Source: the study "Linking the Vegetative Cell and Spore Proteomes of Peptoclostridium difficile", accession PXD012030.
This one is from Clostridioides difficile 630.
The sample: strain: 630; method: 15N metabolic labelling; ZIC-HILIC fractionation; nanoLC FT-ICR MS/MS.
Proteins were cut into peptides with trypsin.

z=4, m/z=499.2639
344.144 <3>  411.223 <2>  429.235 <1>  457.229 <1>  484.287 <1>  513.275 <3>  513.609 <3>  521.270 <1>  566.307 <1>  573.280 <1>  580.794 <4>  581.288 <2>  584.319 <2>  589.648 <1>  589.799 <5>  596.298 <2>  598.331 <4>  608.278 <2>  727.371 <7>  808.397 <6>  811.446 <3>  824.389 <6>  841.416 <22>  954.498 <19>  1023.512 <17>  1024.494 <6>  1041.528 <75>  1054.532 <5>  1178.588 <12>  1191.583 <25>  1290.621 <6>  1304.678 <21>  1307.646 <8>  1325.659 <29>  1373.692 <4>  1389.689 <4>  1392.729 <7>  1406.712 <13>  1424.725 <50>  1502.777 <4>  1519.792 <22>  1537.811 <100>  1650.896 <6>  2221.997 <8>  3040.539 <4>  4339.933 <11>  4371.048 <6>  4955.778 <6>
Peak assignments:
484.287: y4
598.331: y5
727.371: y6
841.416: y7
954.498: y8
1041.528: y9
521.270: y9++
1178.588: y10
589.799: y10++
1325.659: y11
1424.725: y12
1537.811: y13
513.275: y13+++
1650.896: y14
344.144: b3
457.229: b4
824.389: y7-NH3
1023.512: y9-H2O
580.794: y10-H2O++
581.288: y10-NH3++
1307.646: y11-H2O
1406.712: y12-H2O
1519.792: y13-H2O
429.235: a4
513.609: y13+++ M+1
Proposed peptide: IDDIIVFHSLNENHISK
Match probability: 99%
Modifications: none | Chemical formula: C89H140N24O28 | Theoretical neutral mass: 1993.0269 Da | Precursor mass error: -0.2 ppm | Protein match: Class III stress response-related ATPase, AAA+ superfamily (clpC, Q18CA9) | Residues: 714-730 | Organism: Clostridioides difficile | Precursor neutral mass: 1993.026 Da | Order not shown by the fragments: I1-D3, H14-K17